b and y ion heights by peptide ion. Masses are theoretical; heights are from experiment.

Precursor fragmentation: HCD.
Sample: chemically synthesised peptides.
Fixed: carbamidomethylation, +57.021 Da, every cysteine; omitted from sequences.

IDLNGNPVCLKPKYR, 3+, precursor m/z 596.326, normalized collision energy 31
175.119 10 y1+
229.118 49 b2+
282.169 1 y4++
338.182 2 y2+
342.202 6 b3+
456.245 2 b4+
482.773 12 y7++
532.308 5 y8++
563.330 50 y4+
580.834 100 y9++
627.310 2 b6+
637.856 17 y10++
666.366 60 y11++
691.425 14 y5+
723.388 74 y12++
779.930 61 y13++
804.509 10 y6+
837.443 59 y14++
964.540 23 y7+
983.461 1 b9+
1063.608 5 y8+
1160.661 26 y9+
1331.725 2 y11+

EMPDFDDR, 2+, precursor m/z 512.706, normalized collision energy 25
175.119 2 y1+
261.090 7 b2+
290.146 5 y2+
382.664 100 y6++
405.173 4 y3+
448.184 1 y7++
552.241 8 y4+
667.268 7 y5+
764.321 45 y6+

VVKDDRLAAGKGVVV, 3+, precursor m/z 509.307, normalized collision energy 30
118.086 5 y1+
199.144 22 b2+
217.155 16 y2+
327.239 1 b3+
357.201 2 b6++
373.245 1 y4+
413.743 1 b7++
442.266 7 b4+
449.261 2 b8++
484.780 2 b9++
485.314 4 y10++
501.340 1 y5+
513.291 1 b10++
542.827 20 y11++
558.361 2 y6+
577.338 8 b11++
600.341 28 y12++
605.849 53 b12++
629.398 1 y7+
655.383 30 b13++
664.388 100 y13++
704.917 5 b14++
713.922 21 y14++
897.515 1 b8+
968.552 1 b9+
1084.647 1 y11+
1210.690 1 b12+

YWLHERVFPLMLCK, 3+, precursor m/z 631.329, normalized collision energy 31
147.113 28 y1+
307.143 31 y2+
350.150 38 b2+
420.228 15 y3+
443.222 12 b6++
492.756 12 b7++
551.268 11 y4+
566.290 20 b8++
600.293 5 b4+
614.817 5 b9++
646.846 9 y10++
664.352 6 y5+
671.359 20 b10++
715.376 49 y11++
736.879 10 b11++
761.405 29 y6+
771.918 100 y12++
793.421 8 b12++
864.957 34 y13++
908.473 7 y7+
1007.542 6 y8+
1131.573 8 b8+

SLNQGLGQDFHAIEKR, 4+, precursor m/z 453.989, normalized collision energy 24
175.119 3 y1+
201.123 12 b2+
300.840 1 y7+++
303.214 5 y2+
315.166 1 b3+
377.222 4 y6++
381.868 3 y9+++
400.876 11 y10+++
432.257 8 y3+
438.570 4 y11+++
443.225 3 b4+
450.756 10 y7++
457.577 2 y12+++
500.246 27 b5+
508.270 22 y8++
538.278 18 y14+++
545.341 2 y4+
572.299 14 y9++
575.973 1 y15+++
600.810 100 y10++
616.378 3 y5+
657.352 9 y11++
685.862 28 y12++
900.505 1 y7+

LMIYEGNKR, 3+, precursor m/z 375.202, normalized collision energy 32
175.119 34 y1+
209.132 1 y3++
237.643 3 y4++
245.132 17 b2+
302.164 3 y5++
303.214 6 y2+
358.216 1 b3+
383.696 27 y6++
417.257 2 y3+
440.238 7 y7++
474.278 61 y4+
505.758 1 y8++
603.321 74 y5+
766.384 100 y6+
879.468 9 y7+

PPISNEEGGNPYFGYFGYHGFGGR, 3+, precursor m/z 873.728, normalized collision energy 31
175.119 5 y1+
289.162 6 y3+
308.197 7 b3+
315.659 12 y6++
395.229 2 b4+
425.701 8 y8++
436.230 6 y4+
493.252 29 y5+
499.236 14 y9++
580.767 6 y10++
609.278 6 y11++
630.311 19 y6+
638.314 10 b6+
682.812 8 y12++
767.357 15 b7+
793.374 10 y7+
812.870 12 y14++
824.378 6 b8+
850.395 44 y8+
881.400 11 b9+
898.402 3 y16++
995.443 100 b10+
997.464 40 y9+
1160.527 13 y10+
1217.549 51 y11+
1255.559 7 b12+
1364.617 39 y12+
1527.680 5 y13+
1624.733 2 y14+

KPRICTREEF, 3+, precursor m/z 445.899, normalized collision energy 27
166.086 2 y1+
226.155 1 b2+
521.285 1 b8++
555.772 1 y8++
585.806 2 b9++
604.298 100 y9++
681.320 1 y5+
841.351 1 y6+
954.435 1 y7+